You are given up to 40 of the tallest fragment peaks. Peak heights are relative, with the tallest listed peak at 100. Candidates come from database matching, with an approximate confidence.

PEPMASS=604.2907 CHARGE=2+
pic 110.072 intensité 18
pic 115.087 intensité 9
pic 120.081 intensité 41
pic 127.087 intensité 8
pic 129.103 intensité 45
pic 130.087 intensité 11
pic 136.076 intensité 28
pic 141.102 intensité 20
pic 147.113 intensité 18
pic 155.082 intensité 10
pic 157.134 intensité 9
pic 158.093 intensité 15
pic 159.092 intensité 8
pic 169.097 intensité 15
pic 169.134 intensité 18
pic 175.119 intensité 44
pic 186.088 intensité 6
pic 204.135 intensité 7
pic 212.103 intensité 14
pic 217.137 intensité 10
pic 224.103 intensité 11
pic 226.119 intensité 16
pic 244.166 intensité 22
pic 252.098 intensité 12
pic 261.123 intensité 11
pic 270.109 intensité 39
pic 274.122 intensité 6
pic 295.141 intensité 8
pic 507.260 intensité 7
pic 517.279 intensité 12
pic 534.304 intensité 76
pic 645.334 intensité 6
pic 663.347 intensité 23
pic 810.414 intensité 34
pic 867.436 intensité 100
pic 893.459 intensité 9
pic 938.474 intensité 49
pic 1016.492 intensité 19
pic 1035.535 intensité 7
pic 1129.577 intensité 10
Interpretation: DGPAGFEPYVR (99%)
Modifications: none
Elemental formula: C55H78N14O17
Precursor error: -0.1 ppm
Matched intensity: 68%
Bond coverage: 7 of 10
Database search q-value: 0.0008
Precursor neutral mass: 1206.567 Da
Order taken from the database: D1-G2, P8-V10
Peak labels: y(1) +R (175.12); y(4) +PYV (534.30); y(5) +E (663.35); y(6) +F (810.41); y(7) +G (867.44); y(8) +A (938.47); y(9) +P (1035.54); b(3) +DGP (270.11); y(1)-NH3 (158.09); y(4)-NH3 (517.28); y(5)-H2O (645.33); b(3)-H2O (252.10); int. GP-CO (127.09); int. PA-CO (141.10); int. GP (155.08); int. PA (169.10); int. GPA (226.12); int. PY (261.12); immonium F (120.08); immonium Y (136.08)

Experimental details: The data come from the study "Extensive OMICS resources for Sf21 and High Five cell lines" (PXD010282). Organisms in this study: Spodoptera frugiperda and Trichoplusia ni. The sample: strain: Sf21; material: cells; extract: tryptic peptides, high pH reversed-phase prefractionated; method: MaxQuant Andromeda peak list, HCD FTMS. Proteins were cut into peptides with trypsin. Note that fragments of known charge are reported as if singly charged.